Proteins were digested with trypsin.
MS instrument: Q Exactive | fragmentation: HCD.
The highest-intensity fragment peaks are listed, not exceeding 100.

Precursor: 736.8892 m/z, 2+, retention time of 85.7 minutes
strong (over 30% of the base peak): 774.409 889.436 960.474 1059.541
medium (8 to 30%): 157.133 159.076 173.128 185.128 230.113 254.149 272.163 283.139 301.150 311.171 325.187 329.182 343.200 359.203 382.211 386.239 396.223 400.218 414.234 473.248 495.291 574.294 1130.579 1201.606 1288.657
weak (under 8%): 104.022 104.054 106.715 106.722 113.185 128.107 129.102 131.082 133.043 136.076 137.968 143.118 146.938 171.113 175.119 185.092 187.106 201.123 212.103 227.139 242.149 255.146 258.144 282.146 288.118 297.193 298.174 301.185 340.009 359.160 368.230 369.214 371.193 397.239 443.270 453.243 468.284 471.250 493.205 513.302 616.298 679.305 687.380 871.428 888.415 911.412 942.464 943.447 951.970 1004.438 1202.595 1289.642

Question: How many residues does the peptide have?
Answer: The peptide is 15 residues long.

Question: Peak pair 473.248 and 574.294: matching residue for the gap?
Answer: Here the gap is 101.046, a match for threonine (T) with its residue mass of 101.048.

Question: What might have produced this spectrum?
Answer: ALSAAVADSLTNSPR 99%

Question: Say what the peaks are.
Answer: {"175.119": "y1", "359.203": "y3", "473.248": "y4", "574.294": "y5", "687.380": "y6", "774.409": "y7", "889.436": "y8", "960.474": "y9", "1059.541": "y10", "1130.579": "y11", "1288.657": "y13", "185.128": "b2", "272.163": "b3", "343.200": "b4", "414.234": "b5", "513.302": "b6", "1201.606": "b13", "255.146": "y2-NH3", "871.428": "y8-H2O", "942.464": "y9-H2O", "943.447": "y9-NH3", "254.149": "b3-H2O", "325.187": "b4-H2O", "396.223": "b5-H2O", "495.291": "b6-H2O", "157.133": "a2", "386.239": "a5", "131.082": "int SA-CO", "143.118": "int AV-CO", "159.076": "int SA", "171.113": "int AV", "173.128": "int LS-CO", "185.092": "int SP", "201.123": "int LS", "212.103": "int SAA-H2O", "230.113": "int SAA", "242.149": "int AAV", "311.171": "int LTN-H2O", "329.182": "int LTN"}

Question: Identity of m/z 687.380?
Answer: Ion: y6. m/z: 687.380. Corresponds to the last 6 residues (LTNSPR), charge 1+.

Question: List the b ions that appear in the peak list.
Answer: b2, b3, b4, b5, b6 and b13.